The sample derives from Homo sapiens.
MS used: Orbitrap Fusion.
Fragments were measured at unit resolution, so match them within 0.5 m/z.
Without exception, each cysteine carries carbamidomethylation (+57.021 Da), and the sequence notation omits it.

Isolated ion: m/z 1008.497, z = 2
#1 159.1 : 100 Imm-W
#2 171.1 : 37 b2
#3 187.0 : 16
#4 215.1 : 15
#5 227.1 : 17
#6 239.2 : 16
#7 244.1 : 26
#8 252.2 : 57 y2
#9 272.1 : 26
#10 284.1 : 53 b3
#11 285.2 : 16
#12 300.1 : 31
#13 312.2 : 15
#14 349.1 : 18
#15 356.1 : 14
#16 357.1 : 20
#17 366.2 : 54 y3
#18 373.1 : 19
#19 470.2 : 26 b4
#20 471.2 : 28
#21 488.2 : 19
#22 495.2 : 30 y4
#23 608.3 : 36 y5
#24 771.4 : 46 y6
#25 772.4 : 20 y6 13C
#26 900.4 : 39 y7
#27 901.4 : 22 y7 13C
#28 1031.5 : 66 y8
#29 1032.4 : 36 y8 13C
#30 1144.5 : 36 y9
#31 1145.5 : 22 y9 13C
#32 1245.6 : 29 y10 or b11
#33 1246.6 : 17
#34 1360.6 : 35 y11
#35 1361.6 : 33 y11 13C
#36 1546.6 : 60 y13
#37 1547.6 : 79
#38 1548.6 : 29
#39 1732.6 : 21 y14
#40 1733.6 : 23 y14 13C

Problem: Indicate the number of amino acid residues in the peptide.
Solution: Peptide length = 17 residues.

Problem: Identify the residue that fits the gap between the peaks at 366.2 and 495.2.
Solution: The spacing of 129.0 matches glutamate (E), whose residue mass is 129.0.

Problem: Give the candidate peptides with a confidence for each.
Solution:
* GIIWGEDTLMEYLENPK[Label:13C(6)15N(2)] (very high)

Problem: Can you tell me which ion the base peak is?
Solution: The annotation at m/z 159.1 is Imm-W, which stands for the immonium ion of tryptophan.

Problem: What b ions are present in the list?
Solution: b2, b3 and b4.